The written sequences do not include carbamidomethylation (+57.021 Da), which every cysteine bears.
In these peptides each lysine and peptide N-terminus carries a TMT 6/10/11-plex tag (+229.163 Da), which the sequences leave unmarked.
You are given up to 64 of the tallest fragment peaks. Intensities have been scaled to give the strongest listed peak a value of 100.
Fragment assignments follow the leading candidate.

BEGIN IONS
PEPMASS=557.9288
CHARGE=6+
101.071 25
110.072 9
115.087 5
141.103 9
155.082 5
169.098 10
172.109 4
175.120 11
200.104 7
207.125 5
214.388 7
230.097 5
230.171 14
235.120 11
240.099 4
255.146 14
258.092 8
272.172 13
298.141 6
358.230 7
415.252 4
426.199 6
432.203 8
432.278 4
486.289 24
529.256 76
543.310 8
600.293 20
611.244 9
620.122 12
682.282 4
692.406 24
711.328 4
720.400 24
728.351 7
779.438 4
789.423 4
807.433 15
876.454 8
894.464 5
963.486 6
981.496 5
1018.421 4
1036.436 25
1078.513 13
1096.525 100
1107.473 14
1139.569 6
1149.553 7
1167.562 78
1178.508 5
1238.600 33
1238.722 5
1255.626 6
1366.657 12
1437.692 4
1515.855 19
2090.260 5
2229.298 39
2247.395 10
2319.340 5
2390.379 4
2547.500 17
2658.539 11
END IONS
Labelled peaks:
- immonium Q, 101.071
- immonium H, 110.072
- internal AP-28, 141.103
- internal AP, 169.098
- internal AQ-28, 172.109
- y1, 175.120
- internal AQ, 200.104
- internal PH-28, 207.125
- internal PC-28, 230.097
- intact tag, 230.171
- internal PH, 235.120
- y2-17, 255.146
- internal PC, 258.092
- y2, 272.172
- internal PAE, 298.141
- b2, 358.230
- internal PAEQ, 426.199
- y3, 432.203
- b3, 486.289
- y4, 529.256
- y5, 600.293
- internal PHSSSD, 611.244
- a5, 692.406
- y6-17, 711.328
- b5, 720.400
- y6, 728.351
- a6, 779.438
- b6-18, 789.423
- b6, 807.433
- b7-18, 876.454
- b7, 894.464
- b8-18, 963.486
- b8, 981.496
- b9-18, 1078.513
- b9, 1096.525
- a10, 1139.569
- b10-18, 1149.553
- b10, 1167.562
- b11, 1238.600
- b12, 1366.657
- b13, 1437.692
Assignment: AGQPHSSSDAAQAPAEQPHSSSDAAQAPCPR
Confidence in the match: 0.99
Chemical formula: C133[13C]4H213N44[15N]O51S
Precursor error: +0.3 ppm
Explained intensity: 75%
Cleavages seen: 17 of 30
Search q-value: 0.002
Protein match: DNA-3-methyladenine glycosylase (MPG, P29372)
Location: 28-58
Precursor neutral mass: 3341.529 Da

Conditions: The specimen is from Homo sapiens. The sample: strain: iPSC line with NKX2-1 GFP and SFTPC tdTomato reporters; material: iPSC-derived alveolar epithelial type 2 cells; genotype: doxycycline-inducible KRAS G12D in AAVS1; extract: whole proteome; tmt mix: doxycycline vs vehicle. Enzyme: trypsin. Run on Q Exactive HF-X. Where isotope peaks gave a fragment's charge, it was converted to its singly charged m/z.